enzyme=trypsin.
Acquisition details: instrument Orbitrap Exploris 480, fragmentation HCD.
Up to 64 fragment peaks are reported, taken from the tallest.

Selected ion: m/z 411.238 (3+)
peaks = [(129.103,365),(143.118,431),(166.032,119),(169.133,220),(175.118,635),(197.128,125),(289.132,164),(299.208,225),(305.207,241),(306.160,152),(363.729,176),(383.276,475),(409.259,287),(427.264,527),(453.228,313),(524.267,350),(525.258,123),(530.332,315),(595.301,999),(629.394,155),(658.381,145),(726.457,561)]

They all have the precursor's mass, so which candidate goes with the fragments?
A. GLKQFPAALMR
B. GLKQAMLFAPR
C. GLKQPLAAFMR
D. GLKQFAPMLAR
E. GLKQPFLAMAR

Answer: C
In terms of matched b and y ions, the counts are 5 for A, 3 for B, 7 for C, 4 for D and 3 for E.

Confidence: firm
Peak identities: 175.118 is y1 | 306.160 is y2 | 453.228 is y3 | 524.267 is y4 | 595.301 is y5 | 299.208 is b3 | 427.264 is b4 | 289.132 is y2-NH3 | 409.259 is b4-H2O | 143.118 is a2